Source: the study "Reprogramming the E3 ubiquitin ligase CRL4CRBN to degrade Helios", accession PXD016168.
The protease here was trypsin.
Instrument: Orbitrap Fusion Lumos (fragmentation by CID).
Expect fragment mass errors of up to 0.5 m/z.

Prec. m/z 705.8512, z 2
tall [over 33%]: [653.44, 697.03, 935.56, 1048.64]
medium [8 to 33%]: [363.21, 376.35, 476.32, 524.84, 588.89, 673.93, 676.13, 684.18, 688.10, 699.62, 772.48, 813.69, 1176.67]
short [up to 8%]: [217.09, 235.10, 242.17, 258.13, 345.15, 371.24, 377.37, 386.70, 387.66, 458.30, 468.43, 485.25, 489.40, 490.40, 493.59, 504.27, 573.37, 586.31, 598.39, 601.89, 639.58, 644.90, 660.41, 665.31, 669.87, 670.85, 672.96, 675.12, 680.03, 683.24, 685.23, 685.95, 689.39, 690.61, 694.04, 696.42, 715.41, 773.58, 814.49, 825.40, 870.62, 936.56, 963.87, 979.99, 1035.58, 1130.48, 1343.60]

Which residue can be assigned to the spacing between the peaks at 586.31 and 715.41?
A residue mass of 129.04, that of glutamate (E), matches the observed gap of 129.10.

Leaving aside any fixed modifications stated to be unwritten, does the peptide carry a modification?
Yes. Reportable: a TMT 6/10/11-plex tag on the N-terminus.

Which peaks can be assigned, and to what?
  235.10 y2 +ES
  363.21 y3 +Q
  476.32 y4 +L
  696.42 y6 +GY
  825.40 y7 +E
  586.31 b3 +(+229.16)-VEQ
  715.41 b4 +E
  772.48 b5 +G
  935.56 b6 +Y
  1048.64 b7 +L
  1176.67 b8 +Q
  217.09 y2-H2O
  345.15 y3-H2O
  697.03 parent-H2O++
  773.58 b5 13C

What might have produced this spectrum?
(+229.16)-VEQEGYLQES [firm, 99%]

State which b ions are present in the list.
b3, b4, b5, b6, b7 and b8.